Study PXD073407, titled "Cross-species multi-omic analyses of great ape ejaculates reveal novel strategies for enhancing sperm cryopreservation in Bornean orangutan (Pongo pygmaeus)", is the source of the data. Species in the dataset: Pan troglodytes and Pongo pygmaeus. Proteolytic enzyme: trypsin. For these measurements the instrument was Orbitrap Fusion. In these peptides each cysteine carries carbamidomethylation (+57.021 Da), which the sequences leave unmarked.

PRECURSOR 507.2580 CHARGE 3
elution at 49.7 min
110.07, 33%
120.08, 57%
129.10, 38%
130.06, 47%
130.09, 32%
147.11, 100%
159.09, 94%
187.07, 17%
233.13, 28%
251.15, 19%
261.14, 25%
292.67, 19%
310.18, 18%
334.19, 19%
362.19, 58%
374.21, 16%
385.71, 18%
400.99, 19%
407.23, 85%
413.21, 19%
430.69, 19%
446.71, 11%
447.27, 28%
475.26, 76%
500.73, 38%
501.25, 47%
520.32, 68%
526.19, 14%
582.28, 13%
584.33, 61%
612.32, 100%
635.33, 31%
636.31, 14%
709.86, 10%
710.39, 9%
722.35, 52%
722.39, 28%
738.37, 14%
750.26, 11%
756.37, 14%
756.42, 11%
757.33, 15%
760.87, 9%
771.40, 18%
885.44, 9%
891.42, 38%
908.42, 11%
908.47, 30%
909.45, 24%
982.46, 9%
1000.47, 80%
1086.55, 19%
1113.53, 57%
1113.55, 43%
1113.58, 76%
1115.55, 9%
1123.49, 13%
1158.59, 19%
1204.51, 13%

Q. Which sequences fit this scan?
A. (pyro)-QLHLHWSDLPYK
Posterior probability: 99%
Other contenders: -

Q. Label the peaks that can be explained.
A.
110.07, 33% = immonium H
120.08, 57% = ?
129.10, 38% = y(1)-H2O
130.06, 47% = ?
130.09, 32% = y(1)-NH3
147.11, 100% = y(1)
159.09, 94% = immonium W
187.07, 17% = ?
233.13, 28% = ?
251.15, 19% = ?
261.14, 25% = ?
292.67, 19% = ?
310.18, 18% = y(2)
334.19, 19% = a(3)
362.19, 58% = b(3)
374.21, 16% = ?
385.71, 18% = ?
400.99, 19% = ?
407.23, 85% = y(3)
413.21, 19% = int. SDLP
430.69, 19% = ?
446.71, 11% = ?
447.27, 28% = a(4)
475.26, 76% = b(4)
500.73, 38% = b(8)^2
501.25, 47% = prec-H2O^3
520.32, 68% = y(4)
526.19, 14% = ?
582.28, 13% = ?
584.33, 61% = a(5)
612.32, 100% = b(5)
635.33, 31% = y(5)
636.31, 14% = ?
709.86, 10% = ?
710.39, 9% = ?
722.35, 52% = ?
722.39, 28% = ?
738.37, 14% = ?
750.26, 11% = ?
756.37, 14% = ?
756.42, 11% = ?
757.33, 15% = ?
760.87, 9% = ?
771.40, 18% = ?
885.44, 9% = b(7)
891.42, 38% = y(7)-NH3
908.42, 11% = ?
908.47, 30% = ?
909.45, 24% = ?
982.46, 9% = b(8)-H2O
1000.47, 80% = b(8)
1086.55, 19% = ?
1113.53, 57% = ?
1113.55, 43% = b(9)
1113.58, 76% = ?
1115.55, 9% = ?
1123.49, 13% = ?
1158.59, 19% = y(9)
1204.51, 13% = ?

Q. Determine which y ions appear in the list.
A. y1, y2, y3, y4, y5 and y9.

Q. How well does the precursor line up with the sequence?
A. Calculated m/z: 507.2613; error: -6.4 ppm.

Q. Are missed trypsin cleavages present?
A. None present.